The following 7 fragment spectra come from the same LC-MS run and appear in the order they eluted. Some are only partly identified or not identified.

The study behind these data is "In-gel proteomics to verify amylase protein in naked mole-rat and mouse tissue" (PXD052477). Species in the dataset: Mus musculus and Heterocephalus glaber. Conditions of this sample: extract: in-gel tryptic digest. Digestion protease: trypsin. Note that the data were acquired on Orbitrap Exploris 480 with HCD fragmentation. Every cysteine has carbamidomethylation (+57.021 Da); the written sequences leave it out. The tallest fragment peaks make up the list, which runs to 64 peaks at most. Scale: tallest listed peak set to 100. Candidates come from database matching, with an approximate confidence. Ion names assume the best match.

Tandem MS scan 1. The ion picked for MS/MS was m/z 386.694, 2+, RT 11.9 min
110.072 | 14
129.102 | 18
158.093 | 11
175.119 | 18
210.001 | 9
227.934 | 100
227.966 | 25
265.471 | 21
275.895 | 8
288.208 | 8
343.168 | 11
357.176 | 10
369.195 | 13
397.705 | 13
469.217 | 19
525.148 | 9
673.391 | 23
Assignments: no assignments
First choice: not identified

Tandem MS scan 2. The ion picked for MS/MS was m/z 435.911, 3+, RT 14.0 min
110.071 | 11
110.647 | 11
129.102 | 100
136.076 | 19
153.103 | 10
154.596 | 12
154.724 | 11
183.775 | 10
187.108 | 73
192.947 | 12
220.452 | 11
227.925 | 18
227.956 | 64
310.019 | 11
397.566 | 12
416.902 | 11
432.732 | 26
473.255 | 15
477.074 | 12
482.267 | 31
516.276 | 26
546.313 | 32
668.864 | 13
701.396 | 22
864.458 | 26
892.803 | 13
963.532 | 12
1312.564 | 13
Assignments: 516.276 [y5], 701.396 [y7 +GK], 864.458 [y8 +Y], 432.732 [y8^2], 963.532 [y9 +V], 482.267 [y9^2], 546.313 [y10^2 +K], 397.566 [y11^3 +V], 129.102 [y1-H2O], 473.255 [y9-H2O^2], 187.108 [a2], 136.076 [immonium Y]
First choice: DVKVYGKGNPTK 90%

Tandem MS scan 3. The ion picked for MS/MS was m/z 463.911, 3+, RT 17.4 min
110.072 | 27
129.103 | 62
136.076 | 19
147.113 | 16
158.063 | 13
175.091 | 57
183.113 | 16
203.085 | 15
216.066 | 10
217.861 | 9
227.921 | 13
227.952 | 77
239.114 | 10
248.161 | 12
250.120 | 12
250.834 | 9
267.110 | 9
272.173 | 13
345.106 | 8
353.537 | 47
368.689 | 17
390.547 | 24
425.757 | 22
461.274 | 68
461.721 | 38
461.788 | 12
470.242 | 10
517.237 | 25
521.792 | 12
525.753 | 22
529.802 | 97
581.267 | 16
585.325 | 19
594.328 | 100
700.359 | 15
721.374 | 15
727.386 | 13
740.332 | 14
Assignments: no assignments
First choice: unassigned

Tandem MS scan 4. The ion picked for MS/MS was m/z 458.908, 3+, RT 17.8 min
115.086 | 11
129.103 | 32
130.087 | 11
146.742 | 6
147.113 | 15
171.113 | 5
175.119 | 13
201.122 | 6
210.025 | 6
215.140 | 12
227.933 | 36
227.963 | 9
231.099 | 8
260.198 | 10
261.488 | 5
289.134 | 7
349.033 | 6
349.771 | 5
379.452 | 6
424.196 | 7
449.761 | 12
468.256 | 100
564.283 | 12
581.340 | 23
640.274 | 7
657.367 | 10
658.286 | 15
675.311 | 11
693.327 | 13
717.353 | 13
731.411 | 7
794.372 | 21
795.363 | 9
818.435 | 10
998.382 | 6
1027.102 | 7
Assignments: 147.113 [y1 +K], 564.283 [y4 +CKE], 693.327 [y5 +E], 794.372 [y6 +T], 468.256 [b4], 581.340 [b5 +I], 129.103 [y1-H2O], 130.087 [y1-NH3], 675.311 [y5-H2O], 215.140 [int. IT], 231.099 [int. TE], 289.134 [int. CK]
First choice: RVPDITECKEK 95%

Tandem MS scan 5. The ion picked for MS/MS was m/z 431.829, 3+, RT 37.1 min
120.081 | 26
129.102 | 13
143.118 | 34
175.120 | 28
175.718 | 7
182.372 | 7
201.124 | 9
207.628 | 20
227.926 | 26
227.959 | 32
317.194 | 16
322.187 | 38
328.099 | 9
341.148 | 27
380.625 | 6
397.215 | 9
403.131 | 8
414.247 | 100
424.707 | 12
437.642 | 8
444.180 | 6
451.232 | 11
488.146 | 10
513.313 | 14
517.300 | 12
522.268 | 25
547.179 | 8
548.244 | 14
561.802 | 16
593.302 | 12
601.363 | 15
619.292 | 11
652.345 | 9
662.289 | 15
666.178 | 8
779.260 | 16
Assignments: no assignments
First choice: no confident match

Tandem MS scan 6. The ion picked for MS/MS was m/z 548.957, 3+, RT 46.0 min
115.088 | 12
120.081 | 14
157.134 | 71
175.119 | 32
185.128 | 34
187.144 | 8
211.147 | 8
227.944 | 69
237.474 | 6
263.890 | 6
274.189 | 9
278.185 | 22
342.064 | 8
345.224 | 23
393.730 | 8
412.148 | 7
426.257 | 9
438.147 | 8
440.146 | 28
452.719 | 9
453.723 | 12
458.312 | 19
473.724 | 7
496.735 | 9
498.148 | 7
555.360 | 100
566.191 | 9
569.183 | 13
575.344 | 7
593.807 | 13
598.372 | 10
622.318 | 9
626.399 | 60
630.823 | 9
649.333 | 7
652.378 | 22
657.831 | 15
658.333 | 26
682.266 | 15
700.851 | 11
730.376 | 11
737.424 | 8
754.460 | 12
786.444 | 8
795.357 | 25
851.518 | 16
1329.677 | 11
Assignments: no assignments
First choice: unknown

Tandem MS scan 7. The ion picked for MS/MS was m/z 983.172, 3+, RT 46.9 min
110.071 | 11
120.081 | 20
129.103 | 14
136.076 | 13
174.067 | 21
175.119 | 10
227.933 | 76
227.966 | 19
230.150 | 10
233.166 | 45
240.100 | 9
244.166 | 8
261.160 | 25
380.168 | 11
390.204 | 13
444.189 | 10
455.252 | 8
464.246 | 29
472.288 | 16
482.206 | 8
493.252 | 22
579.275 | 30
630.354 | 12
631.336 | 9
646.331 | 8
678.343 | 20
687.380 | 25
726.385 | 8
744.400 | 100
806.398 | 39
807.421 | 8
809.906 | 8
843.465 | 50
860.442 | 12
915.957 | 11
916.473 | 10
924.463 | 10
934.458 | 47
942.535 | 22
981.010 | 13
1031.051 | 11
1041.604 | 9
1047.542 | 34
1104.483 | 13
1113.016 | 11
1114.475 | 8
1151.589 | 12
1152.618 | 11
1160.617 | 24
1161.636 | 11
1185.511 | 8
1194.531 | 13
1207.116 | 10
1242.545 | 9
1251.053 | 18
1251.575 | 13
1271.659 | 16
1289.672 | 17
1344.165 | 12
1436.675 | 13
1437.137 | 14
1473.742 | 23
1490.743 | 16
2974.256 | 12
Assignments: no assignments
First choice: unknown